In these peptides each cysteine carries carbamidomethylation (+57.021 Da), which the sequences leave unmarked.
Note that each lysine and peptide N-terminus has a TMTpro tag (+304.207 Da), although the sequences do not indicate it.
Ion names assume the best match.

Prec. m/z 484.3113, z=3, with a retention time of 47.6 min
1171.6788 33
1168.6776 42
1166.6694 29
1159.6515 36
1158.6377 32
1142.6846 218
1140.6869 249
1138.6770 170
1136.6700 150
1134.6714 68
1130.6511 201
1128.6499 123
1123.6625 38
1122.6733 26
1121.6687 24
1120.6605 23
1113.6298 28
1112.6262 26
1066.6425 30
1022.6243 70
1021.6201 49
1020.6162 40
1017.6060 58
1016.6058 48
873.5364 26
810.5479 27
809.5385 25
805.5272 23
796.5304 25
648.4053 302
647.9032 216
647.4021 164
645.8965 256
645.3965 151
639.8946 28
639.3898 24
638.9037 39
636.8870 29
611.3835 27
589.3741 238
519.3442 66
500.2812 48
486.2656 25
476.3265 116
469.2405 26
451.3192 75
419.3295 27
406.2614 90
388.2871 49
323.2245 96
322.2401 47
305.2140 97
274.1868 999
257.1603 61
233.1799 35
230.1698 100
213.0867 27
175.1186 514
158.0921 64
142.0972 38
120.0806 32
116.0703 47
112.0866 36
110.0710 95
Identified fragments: 175.1186 y1 | 274.1868 y2 | 500.2812 y4 | 406.2614 b1 | 519.3442 b2 | 476.3265 b3 2+ | 589.3741 b5 2+ | 638.9037 b6 2+ | 158.0921 y1-NH3 | 257.1603 y2-NH3 | 112.0866 immonium R-NH3 | 305.2140 intact tag
Top candidate: TLKPEVR
Certainty: probable, 95%
Mods: only the fixed ones
Molecular formula: C53[13C]14H117N13[15N]4O17
Monoisotopic mass: 1449.9164 Da
Mass error: -3.0 ppm
Intensity explained: 38%
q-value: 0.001
Precursor neutral mass: 1449.912 Da

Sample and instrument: Sampled organism(s): Homo sapiens. Peptides were produced with trypsin as the protease. Spectra from Orbitrap Exploris 480, fragmentation method HCD.